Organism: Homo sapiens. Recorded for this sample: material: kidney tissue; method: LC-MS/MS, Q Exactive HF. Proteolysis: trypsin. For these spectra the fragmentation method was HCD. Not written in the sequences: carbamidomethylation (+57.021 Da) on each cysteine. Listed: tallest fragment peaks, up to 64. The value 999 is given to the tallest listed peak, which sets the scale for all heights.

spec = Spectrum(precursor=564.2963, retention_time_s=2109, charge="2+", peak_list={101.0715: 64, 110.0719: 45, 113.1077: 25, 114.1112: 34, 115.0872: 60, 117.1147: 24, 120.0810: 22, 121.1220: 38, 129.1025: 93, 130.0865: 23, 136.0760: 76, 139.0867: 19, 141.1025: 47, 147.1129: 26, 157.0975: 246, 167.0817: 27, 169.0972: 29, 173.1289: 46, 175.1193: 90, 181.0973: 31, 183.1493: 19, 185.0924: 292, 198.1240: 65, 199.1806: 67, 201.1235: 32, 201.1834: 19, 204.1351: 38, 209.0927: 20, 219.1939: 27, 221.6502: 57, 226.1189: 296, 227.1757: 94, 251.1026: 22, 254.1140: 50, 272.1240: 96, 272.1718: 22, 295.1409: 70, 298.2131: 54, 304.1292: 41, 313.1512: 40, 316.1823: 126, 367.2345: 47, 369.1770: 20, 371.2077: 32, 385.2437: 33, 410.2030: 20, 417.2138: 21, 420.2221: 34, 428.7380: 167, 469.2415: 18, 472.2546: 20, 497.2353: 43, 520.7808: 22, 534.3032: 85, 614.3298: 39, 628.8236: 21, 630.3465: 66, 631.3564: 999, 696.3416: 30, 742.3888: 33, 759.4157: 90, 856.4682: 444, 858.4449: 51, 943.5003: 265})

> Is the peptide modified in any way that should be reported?
No, there is none to report.

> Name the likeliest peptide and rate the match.
1) SPSPQPPYVR (99%)

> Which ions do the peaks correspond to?
- immonium Q, 101.0715
- immonium Y, 136.0760
- a2, 157.0975
- b2-H2O, 167.0817
- y1, 175.1193
- b2, 185.0924
- internal PQ-CO, 198.1240
- internal PQ, 226.1189
- b3-H2O, 254.1140
- b3, 272.1240
- internal SPQ-H2O, 295.1409
- internal SPQ, 313.1512
- y5++, 316.1823
- b4, 369.1770
- internal PSPQ, 410.2030
- y3-NH3, 420.2221
- y7++, 428.7380
- a5, 469.2415
- y8++, 472.2546
- b5, 497.2353
- y9++, 520.7808
- y4, 534.3032
- y5-NH3, 614.3298
- y5, 631.3564
- y6-NH3, 742.3888
- y6, 759.4157
- y7, 856.4682
- y8, 943.5003